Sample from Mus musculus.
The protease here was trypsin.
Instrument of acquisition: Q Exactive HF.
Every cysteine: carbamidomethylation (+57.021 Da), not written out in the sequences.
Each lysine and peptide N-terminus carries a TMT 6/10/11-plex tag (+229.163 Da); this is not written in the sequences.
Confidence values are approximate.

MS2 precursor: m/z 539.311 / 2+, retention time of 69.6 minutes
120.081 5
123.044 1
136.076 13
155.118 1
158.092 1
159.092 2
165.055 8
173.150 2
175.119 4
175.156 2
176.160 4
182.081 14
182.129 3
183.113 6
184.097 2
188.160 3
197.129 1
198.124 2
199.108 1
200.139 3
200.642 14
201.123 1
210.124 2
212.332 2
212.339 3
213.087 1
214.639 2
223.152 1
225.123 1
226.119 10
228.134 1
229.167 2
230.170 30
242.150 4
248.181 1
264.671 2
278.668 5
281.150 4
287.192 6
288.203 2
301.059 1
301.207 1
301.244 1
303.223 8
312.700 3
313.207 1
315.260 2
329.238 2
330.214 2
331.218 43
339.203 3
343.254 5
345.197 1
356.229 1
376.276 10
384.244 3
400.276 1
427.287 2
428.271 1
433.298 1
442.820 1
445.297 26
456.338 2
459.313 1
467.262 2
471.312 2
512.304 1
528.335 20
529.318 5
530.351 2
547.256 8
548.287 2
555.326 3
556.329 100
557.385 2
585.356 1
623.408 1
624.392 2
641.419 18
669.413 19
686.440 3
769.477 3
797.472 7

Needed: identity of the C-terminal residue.
Tyrosine, Y.

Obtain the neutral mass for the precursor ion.
1076.607 Da, which is the difference m/z − 1.00728 multiplied by 2.

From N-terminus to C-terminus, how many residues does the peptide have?
7 residues in total.

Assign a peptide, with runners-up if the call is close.
TPQIQVY, 98%

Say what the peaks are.
Imm-Y at 136.076 | y1 at 182.081 | PQ-CO internal at 198.124 | QV-CO internal at 200.139 | PQ internal at 226.119 | QV internal at 228.134 | intact tag at 230.170 | QI internal at 242.150 | y2 at 281.150 | a1 at 303.223 | b1 at 331.218 | PQI internal at 339.203 | a2 at 400.276 | b2 at 428.271 | PQIQ internal at 467.262 | a3 at 528.335 | b3 at 556.329 | a4 at 641.419 | b4 at 669.413 | a5 at 769.477 | b5 at 797.472

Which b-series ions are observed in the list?
b1, b2, b3, b4 and b5.

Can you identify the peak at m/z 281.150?
The signal at m/z 281.150 corresponds to y2, namely the last 2 residues (VY), charge 1+.